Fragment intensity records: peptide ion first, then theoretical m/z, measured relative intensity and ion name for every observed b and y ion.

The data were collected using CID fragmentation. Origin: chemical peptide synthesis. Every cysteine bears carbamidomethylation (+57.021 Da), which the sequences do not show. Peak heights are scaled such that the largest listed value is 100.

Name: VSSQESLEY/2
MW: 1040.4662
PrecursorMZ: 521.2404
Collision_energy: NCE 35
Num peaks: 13
182.081 57 y1+
187.108 1 b2+
274.140 1 b3+
311.124 20 y2+
402.198 10 b4+
424.208 14 y3+
511.240 65 y4+
531.241 21 b5+
618.273 12 b6+
640.282 10 y5+
731.357 25 b7+
855.373 1 y7+
860.400 100 b8+

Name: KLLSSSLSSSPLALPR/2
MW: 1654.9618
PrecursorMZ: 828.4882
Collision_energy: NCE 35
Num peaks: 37
242.186 1 b2+
272.172 13 y2+
355.270 5 b3+
385.256 12 y3+
442.302 8 b4+
452.261 4 b9++
456.293 8 y4+
464.267 1 y9++
529.334 12 b5+
544.303 2 b11++
564.325 2 y11++
569.377 9 y5+
616.366 14 b6+
636.364 3 b13++
651.357 2 y13++
666.430 49 y6+
692.906 10 b14++
729.451 38 b7+
741.432 4 b15++
753.462 54 y7+
764.441 12 y15++
816.483 24 b8+
840.494 48 y8+
903.515 13 b9+
927.526 100 y9+
990.547 20 b10+
1040.610 38 y10+
1087.599 2 b11+
1127.642 69 y11+
1200.683 9 b12+
1214.674 36 y12+
1271.721 19 b13+
1301.706 49 y13+
1384.805 30 b14+
1414.790 35 y14+
1481.857 3 b15+
1527.874 12 y15+

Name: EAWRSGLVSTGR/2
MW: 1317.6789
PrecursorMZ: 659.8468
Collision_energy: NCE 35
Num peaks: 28
201.087 1 b2+
232.140 2 y2+
333.188 3 y3+
344.164 1 b6++
345.201 1 y7++
387.166 1 b3+
420.220 19 y4+
450.240 1 b8++
466.767 5 y9++
493.756 1 b9++
519.289 14 y5+
543.267 17 b4+
544.280 3 b10++
559.807 7 y10++
595.325 100 y11++
630.299 5 b5+
632.373 7 y6+
687.321 1 b6+
689.394 20 y7+
776.426 47 y8+
800.405 8 b7+
899.473 19 b8+
932.527 1 y9+
986.505 6 b9+
1087.553 4 b10+
1118.607 1 y10+
1144.575 8 b11+
1189.644 1 y11+

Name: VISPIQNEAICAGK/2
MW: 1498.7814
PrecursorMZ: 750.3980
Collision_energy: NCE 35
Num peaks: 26
213.160 1 b2+
275.171 3 y3+
300.192 3 b3+
397.245 3 b4+
431.708 3 y8++
435.202 11 y4+
510.329 3 b5+
548.286 11 y5+
552.279 3 y10++
600.806 70 y11++
619.323 15 y6+
638.387 8 b6+
644.322 100 y12++
700.864 12 y13++
862.409 10 y8+
881.473 3 b8+
952.510 3 b9+
990.467 8 y9+
1065.594 8 b10+
1103.551 1 y10+
1200.604 20 y11+
1225.625 3 b11+
1287.636 12 y12+
1296.662 4 b12+
1353.683 6 b13+
1400.720 1 y13+

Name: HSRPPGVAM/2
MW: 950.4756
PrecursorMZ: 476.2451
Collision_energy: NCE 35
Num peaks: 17
150.058 11 y1+
221.095 18 y2+
225.098 11 b2+
288.156 1 b5++
316.667 5 b6++
320.164 2 y3+
364.200 6 y7++
366.201 30 b7++
381.199 20 b3+
401.720 100 b8++
571.291 33 y6+
575.305 2 b5+
632.326 10 b6+
727.392 27 y7+
731.395 32 b7+
802.432 26 b8+
814.424 44 y8+

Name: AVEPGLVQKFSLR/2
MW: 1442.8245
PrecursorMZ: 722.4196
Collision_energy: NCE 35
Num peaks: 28
288.203 1 y2+
300.155 1 b3+
375.235 3 y3+
397.208 1 b4+
439.266 1 y7++
454.230 1 b5+
495.808 1 y8++
522.303 5 y4+
524.319 2 y9++
535.306 1 b10++
567.314 2 b6+
572.846 100 y10++
635.364 1 b12++
637.367 10 y11++
650.398 5 y5+
666.382 2 b7+
686.901 2 y12++
778.457 7 y6+
794.441 1 b8+
877.525 7 y7+
922.536 1 b9+
990.609 1 y8+
1047.631 2 y9+
1069.604 2 b10+
1144.684 15 y10+
1156.636 1 b11+
1269.720 1 b12+
1273.726 1 y11+

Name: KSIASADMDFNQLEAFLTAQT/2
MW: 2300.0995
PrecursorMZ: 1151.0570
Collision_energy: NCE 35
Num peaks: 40
329.218 1 b3+
400.255 3 b4+
420.209 7 y4+
487.287 3 b5+
533.293 14 y5+
558.325 9 b6+
590.769 1 b11++
673.352 15 b7+
680.361 12 y6+
711.340 4 b13++
751.398 12 y7+
775.861 2 b14++
804.392 18 b8+
811.380 4 b15++
880.441 13 y8+
884.914 17 b16++
919.419 31 b9+
941.456 24 b17++
991.980 57 b18++
993.525 17 y9+
1027.499 40 b19++
1066.487 28 b10+
1091.528 100 b20++
1121.584 16 y10+
1180.530 14 b11+
1235.627 16 y11+
1308.589 22 b12+
1382.695 9 y12+
1421.673 35 b13+
1497.722 5 y13+
1550.716 48 b14+
1621.753 40 b15+
1628.762 4 y14+
1743.789 2 y15+
1768.821 53 b16+
1814.827 1 y16+
1881.905 41 b17+
1901.859 4 y17+
1972.896 3 y18+
1982.953 18 b18+

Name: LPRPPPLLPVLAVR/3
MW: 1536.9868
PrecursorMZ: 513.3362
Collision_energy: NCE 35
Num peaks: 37
173.116 1 y3++
175.119 1 y1+
184.126 1 b3++
211.144 1 b2+
232.653 1 b4++
274.187 2 y2+
279.192 1 y5++
281.179 1 b5++
327.719 100 y6++
329.705 3 b6++
345.224 6 y3+
367.245 1 b3+
384.261 13 y7++
386.247 14 b7++
440.803 1 y8++
442.789 68 b8++
458.309 18 y4+
464.298 3 b4+
489.329 2 y9++
491.316 10 b9++
540.850 8 b10++
557.377 6 y5+
561.351 1 b5+
586.382 1 y11++
597.392 10 b11++
632.911 6 b12++
654.430 68 y6+
658.404 1 b6+
664.432 3 y12++
682.445 1 b13++
712.959 2 y13++
767.514 3 y7+
771.488 20 b7+
880.598 1 y8+
884.572 34 b8+
977.651 1 y9+
1080.693 1 b10+

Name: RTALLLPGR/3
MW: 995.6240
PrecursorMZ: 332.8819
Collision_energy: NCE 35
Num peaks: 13
165.100 44 y3++
175.119 44 y1+
221.642 17 y4++
232.140 8 y2+
258.156 1 b2+
278.184 23 y5++
329.193 18 y3+
370.245 1 y7++
383.253 3 b7++
411.763 1 b8++
442.277 40 y4+
555.361 100 y5+
668.445 15 y6+

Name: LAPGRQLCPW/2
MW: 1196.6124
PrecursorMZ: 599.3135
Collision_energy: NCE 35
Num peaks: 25
185.128 1 b2+
205.097 1 y1+
248.156 1 b5++
282.181 1 b3+
302.150 14 y2+
312.185 1 b6++
339.203 1 b4+
430.216 1 y6++
448.742 1 b8++
458.727 1 y7++
462.181 5 y3+
495.304 1 b5+
497.269 2 b9++
507.253 100 y8++
542.771 3 y9++
575.265 1 y4+
623.362 1 b6+
703.323 1 y5+
736.446 4 b7+
859.424 1 y6+
896.477 17 b8+
916.446 1 y7+
993.530 1 b9+
1013.499 4 y8+
1084.536 1 y9+

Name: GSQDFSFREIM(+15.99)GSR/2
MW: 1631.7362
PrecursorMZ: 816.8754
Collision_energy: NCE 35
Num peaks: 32
262.151 1 y2+
273.119 1 b3+
319.172 2 y3+
388.146 2 b4+
463.212 1 b8++
466.208 1 y4+
506.256 1 y8++
527.733 1 b9++
535.215 1 b5+
549.772 3 y9++
579.292 7 y5+
584.275 1 b10++
622.247 1 b6+
623.306 100 y10++
657.793 1 b11++
680.819 5 y11++
686.304 2 b12++
708.334 4 y6+
729.820 2 b13++
744.849 3 y12++
769.315 1 b7+
788.365 4 y13++
864.436 1 y7+
925.416 5 b8+
1011.504 1 y8+
1054.459 11 b9+
1098.536 1 y9+
1167.543 8 b10+
1245.604 1 y10+
1314.578 3 b11+
1371.600 1 b12+
1458.632 4 b13+

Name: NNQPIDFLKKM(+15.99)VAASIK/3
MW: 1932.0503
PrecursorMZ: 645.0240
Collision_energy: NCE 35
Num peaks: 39
229.093 2 b2+
245.155 1 y5++
260.197 1 y2+
347.229 1 y3+
357.152 6 b3+
368.207 1 y7++
418.266 1 y4+
432.255 2 y8++
454.204 1 b4+
489.303 2 y5+
496.302 2 y9++
535.785 1 b9++
552.844 2 y10++
567.289 1 b5+
588.372 4 y6+
626.378 22 y11++
673.350 1 b11++
682.315 2 b6+
683.892 5 y12++
722.884 1 b12++
735.407 3 y7+
740.434 5 y13++
758.403 2 b13++
788.960 100 y14++
793.922 1 b14++
829.384 1 b7+
837.438 3 b15++
852.990 17 y15++
863.502 2 y8+
893.980 3 b16++
910.011 2 y16++
942.468 1 b8+
991.597 1 y9+
1070.563 1 b9+
1104.681 1 y10+
1198.658 1 b10+
1251.749 1 y11+
1345.693 1 b11+
1366.776 1 y12+